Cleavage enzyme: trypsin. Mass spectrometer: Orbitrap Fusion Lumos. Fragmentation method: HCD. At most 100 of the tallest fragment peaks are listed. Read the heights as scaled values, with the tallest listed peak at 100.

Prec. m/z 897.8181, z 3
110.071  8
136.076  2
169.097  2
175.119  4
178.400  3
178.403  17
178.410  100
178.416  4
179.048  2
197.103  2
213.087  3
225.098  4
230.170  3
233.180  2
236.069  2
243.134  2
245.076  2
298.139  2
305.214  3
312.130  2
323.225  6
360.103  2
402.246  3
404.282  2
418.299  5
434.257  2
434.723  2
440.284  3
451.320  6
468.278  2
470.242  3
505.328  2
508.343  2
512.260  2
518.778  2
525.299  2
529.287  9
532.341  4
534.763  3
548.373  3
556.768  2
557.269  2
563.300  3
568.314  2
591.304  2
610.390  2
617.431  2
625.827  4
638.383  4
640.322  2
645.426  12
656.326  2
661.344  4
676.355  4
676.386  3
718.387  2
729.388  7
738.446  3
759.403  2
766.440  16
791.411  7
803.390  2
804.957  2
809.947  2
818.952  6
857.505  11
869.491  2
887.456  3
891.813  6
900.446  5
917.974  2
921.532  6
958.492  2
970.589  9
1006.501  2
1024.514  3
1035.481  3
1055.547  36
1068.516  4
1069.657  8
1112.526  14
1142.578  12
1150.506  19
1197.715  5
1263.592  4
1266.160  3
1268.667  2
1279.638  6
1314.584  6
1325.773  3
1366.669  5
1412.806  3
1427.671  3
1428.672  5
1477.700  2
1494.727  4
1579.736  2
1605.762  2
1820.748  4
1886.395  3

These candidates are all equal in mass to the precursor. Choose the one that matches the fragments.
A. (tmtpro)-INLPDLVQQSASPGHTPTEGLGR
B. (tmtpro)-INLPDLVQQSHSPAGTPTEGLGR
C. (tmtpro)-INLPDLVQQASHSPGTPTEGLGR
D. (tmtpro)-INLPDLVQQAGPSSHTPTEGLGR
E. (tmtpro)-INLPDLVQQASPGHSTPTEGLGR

B; (tmtpro)-INLPDLVQQSHSPAGTPTEGLGR.

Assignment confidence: 0.99
What each peak is:
ion	m/z
y1	175.119
y4	402.246
y7	729.388
y9	887.456
y10	958.492
y11	1055.547
y12	1142.578
y13	1279.638
y13²⁺	640.322
y14	1366.669
y15	1494.727
y18²⁺	917.974
b1	418.299
b2	532.341
b3	645.426
b5	857.505
b6	970.589
b7	1069.657
b8	1197.715
b9	1325.773
b10	1412.806
b12²⁺	818.952
y15-NH3	1477.700
y16-NH3	1605.762
y16-NH3²⁺	803.390
b12-H2O²⁺	809.947
a3	617.431
parent-H2O³⁺	891.813
int SHS	312.130
immonium H	110.071
cleaved tag	305.214